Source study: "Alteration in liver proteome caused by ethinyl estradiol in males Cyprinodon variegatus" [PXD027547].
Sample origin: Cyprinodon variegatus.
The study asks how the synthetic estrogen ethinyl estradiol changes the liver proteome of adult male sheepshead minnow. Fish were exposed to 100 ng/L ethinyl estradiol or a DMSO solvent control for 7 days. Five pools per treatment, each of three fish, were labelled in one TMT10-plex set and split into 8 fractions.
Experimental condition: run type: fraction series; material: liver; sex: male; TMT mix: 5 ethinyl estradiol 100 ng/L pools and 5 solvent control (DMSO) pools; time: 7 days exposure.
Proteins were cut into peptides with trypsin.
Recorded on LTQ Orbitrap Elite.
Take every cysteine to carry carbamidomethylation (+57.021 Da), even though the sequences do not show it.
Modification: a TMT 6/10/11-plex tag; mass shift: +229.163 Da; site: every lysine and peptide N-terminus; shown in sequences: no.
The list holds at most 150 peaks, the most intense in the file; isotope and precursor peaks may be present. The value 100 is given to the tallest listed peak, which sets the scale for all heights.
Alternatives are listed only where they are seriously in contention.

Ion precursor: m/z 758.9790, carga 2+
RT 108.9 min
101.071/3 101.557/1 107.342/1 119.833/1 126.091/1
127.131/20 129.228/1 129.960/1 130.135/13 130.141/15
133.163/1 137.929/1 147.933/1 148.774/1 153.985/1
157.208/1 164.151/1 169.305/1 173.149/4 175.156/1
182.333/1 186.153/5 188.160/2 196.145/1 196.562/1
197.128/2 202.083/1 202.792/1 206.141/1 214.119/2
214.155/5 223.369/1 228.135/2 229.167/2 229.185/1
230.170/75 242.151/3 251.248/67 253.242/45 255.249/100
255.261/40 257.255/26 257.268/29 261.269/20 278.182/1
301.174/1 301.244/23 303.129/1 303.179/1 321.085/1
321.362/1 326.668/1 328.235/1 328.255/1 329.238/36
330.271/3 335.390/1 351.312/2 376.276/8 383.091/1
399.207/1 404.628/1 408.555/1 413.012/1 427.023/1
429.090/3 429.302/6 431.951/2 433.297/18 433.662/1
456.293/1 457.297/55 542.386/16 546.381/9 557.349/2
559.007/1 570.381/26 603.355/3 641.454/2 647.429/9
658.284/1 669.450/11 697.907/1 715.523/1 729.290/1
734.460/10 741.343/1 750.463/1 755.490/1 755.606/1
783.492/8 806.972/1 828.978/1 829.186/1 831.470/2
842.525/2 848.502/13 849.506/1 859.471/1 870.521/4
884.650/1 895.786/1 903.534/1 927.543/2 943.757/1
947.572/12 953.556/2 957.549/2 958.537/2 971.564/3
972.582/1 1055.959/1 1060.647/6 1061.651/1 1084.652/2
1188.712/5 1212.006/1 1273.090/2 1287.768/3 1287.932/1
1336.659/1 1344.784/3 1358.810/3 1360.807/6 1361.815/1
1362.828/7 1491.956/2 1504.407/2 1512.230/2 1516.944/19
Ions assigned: 230.170 = whole tag | 457.297 = b2 | 329.238 = b1 | 570.381 = b3 | 301.244 = a1 | 127.131 = reporter | 1516.944 = precursor | 433.297 = y2 | 542.386 = a3 | 130.141 = reporter | 130.135 = reporter | 848.502 = y6 | 947.572 = y7 | 669.450 = b4 | 734.460 = y5 | 546.381 = y3 | 647.429 = y4 | 783.492 = b5 | 376.276 = y1 | 1060.647 = y8 | 429.302 = a2 | 1188.712 = y9 | 870.521 = b6 | 971.564 = b7 | 101.071 = immonium Q | 1084.652 = b8 | 831.470 = y6-NH3 | 842.525 = a6 | 953.556 = b7-H2O | 641.454 = a4 | 750.463 = precursor-NH3^2 | 849.506 = y6 M+1 | 303.129 = int(NST) | 1061.651 = y8 M+1
Sequence: VQIVNSTLGK
Assignment confidence: near certain, 99%
Monoisotopic mass: 1515.9390 Da | Precursor mass error: +2.9 ppm | Backbone bonds with an ion: 9 of 9 | Taxon: Cyprinodon variegatus